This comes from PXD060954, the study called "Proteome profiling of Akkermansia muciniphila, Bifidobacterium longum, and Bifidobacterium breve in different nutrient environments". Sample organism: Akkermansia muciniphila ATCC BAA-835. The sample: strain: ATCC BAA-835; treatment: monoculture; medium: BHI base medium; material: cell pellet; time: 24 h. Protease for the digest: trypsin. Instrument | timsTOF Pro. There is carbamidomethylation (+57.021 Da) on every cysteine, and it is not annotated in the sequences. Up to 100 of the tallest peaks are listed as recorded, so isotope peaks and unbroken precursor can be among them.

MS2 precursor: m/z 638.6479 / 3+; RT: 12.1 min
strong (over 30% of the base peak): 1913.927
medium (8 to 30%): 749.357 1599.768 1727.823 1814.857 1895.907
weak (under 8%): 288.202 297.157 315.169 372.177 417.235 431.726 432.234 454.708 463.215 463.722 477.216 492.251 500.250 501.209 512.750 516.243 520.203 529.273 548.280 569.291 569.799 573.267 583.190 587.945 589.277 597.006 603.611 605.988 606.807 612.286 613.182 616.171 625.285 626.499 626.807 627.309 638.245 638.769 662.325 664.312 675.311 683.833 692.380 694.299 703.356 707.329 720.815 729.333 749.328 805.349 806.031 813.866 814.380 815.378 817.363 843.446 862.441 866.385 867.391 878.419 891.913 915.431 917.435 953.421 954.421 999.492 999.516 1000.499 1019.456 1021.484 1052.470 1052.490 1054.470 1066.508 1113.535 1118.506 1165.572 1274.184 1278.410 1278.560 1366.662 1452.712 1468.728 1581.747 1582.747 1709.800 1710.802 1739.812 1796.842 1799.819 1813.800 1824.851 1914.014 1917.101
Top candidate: VSQMTRPDHISNMEIR
ID confidence: 99%
PTMs: none | Calculated mass: 1912.9248 Da | Intensity explained: 80% | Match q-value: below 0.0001 | Protein: ATPase AAA-2 domain protein (Amuc_0059, B2ULB6) | Position in protein: 433-448
Peak assignments: [(288.202, "y2"), (548.280, "y4"), (662.325, "y5"), (749.357, "y6"), (862.441, "y7"), (431.726, "y7^2"), (999.492, "y8"), (500.250, "y8^2"), (1468.728, "y12"), (1599.768, "y13"), (1727.823, "y14"), (1814.857, "y15"), (315.169, "b3"), (703.356, "b6"), (915.431, "b8"), (1052.490, "b9"), (1165.572, "b10"), (626.807, "b11^2"), (683.833, "b12^2"), (813.866, "b14^2"), (1739.812, "b15"), (1581.747, "y13-H2O"), (1709.800, "y14-H2O"), (1710.802, "y14-NH3"), (1796.842, "y15-H2O"), (297.157, "b3-H2O"), (675.311, "b12-NH3^2"), (805.349, "b14-NH3^2"), (1913.927, "prec"), (627.309, "b11^2 iso1"), (1000.499, "y8 iso1"), (1582.747, "y13-H2O iso1")]